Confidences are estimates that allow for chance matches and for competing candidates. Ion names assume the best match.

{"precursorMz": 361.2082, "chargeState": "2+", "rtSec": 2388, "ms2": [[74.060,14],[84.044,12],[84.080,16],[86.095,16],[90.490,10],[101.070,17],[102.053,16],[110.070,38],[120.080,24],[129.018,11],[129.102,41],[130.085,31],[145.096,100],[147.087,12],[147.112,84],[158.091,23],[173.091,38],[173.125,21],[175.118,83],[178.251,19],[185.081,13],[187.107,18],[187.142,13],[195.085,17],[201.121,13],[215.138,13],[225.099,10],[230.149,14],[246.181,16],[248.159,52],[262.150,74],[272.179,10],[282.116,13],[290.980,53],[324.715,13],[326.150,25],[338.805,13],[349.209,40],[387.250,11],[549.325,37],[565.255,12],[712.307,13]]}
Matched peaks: 147.112 = y1, 248.159 = y2, 349.209 = y3, 549.325 = y5, 173.091 = b2, 129.102 = y1-H2O, 130.085 = y1-NH3, 230.149 = y2-H2O, 74.060 = a1, 145.096 = a2, 84.080 = imm(K-NH3), 86.095 = imm(L/I)
Peptide call: TASLTTK (90%)
Modifications: none
Chemical formula: C30H56N8O12
Bond coverage: 4 of 6
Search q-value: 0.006

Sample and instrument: Digestion: trypsin. Which fragmentation method? HCD.